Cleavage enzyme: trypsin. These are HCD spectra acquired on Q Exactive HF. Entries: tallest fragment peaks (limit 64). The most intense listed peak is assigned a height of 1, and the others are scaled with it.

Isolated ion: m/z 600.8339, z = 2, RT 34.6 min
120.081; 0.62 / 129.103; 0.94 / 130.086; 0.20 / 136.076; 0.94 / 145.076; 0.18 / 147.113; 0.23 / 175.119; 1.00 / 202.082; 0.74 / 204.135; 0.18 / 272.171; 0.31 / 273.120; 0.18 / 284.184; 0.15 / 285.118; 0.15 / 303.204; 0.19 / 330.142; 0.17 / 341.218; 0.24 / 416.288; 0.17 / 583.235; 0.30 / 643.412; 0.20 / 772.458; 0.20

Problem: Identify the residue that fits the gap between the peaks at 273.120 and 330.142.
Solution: The step is 57.022; glycine (G) has residue mass 57.021 and matches it.

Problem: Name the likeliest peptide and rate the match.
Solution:
- SNAGVEGAVIVGK, 0.99

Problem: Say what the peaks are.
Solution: 147.113 -> y1 | 204.135 -> y2 | 303.204 -> y3 | 416.288 -> y4 | 643.412 -> y7 | 772.458 -> y8 | 202.082 -> b2 | 273.120 -> b3 | 330.142 -> b4 | 129.103 -> y1-H2O | 130.086 -> y1-NH3 | 341.218 -> internal GAVI